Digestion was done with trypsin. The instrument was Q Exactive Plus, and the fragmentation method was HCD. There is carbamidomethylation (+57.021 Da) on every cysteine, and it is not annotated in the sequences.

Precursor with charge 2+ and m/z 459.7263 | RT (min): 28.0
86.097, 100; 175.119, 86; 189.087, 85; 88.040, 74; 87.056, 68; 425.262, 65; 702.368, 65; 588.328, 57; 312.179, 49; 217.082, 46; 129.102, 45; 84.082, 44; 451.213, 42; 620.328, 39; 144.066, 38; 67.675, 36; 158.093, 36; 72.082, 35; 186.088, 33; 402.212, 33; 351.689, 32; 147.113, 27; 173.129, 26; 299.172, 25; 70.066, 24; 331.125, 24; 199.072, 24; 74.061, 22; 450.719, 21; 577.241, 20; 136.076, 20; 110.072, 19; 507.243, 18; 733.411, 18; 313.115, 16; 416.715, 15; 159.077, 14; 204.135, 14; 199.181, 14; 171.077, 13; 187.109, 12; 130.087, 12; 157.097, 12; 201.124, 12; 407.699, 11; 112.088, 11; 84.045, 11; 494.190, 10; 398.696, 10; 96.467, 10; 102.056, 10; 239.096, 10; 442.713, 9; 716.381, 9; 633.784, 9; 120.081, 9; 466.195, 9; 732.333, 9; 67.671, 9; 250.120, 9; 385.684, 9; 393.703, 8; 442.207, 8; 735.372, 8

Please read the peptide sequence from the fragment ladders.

Charge 2+ and m/z 459.7263 put the neutral mass of the precursor at 917.438 Da.

y-ion ladder, read starting at the C-terminus, from H2O plus a proton (19.018):
y1 175.119: +156.101 = R
y2 312.179: +137.060 = H
y3 425.262: +113.083 = L/I
y4 588.328: +163.066 = Y
y5 702.368: +114.040 = N
Taking the last y ion from MH+ leaves 216.08 = maybe D + T, or E + S; order not shown

The b-ion series, read from the N-terminus, with a start of 1.007 (one proton):
b2 217.082: +216.075 = maybe D + T, or E + S; order not shown
b3 331.125: +114.043 = N
b4 494.190: +163.065 = Y
Subtracting water and the last b ion from MH+: 406.24 = residues left unassigned

These singly charged ions give only part of the sequence: <gap 216.075>NYLHR. Leu and Ile weigh the same, so both are written L.

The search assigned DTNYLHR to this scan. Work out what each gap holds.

DT weighs 216.075, for the gap of 216.075.
Calculated mass 917.436 Da; observed 917.438 Da.

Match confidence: 99%
Explained peaks:
- imm(T), 74.061
- imm(L/I), 86.097
- imm(N), 87.056
- a1, 88.040
- imm(H), 110.072
- imm(R-NH3), 112.088
- imm(Y), 136.076
- y1-NH3, 158.093
- y1, 175.119
- a2, 189.087
- b2-H2O, 199.072
- b2, 217.082
- y2, 312.179
- b3-H2O, 313.115
- b3, 331.125
- y5++, 351.689
- y6-NH3++, 393.703
- y6++, 402.212
- y3, 425.262
- prec-H2O++, 450.719
- prec-NH3++, 451.213
- a4, 466.195
- b4, 494.190
- y4, 588.328
- y5, 702.368
Apparently also in the isolation window: NAIITSDGK, charge 2, m/z 459.75; its peaks: y1 147.113, b2 186.088, y2 204.135, b3 299.172, y5 507.243, y6 620.328, y7 733.411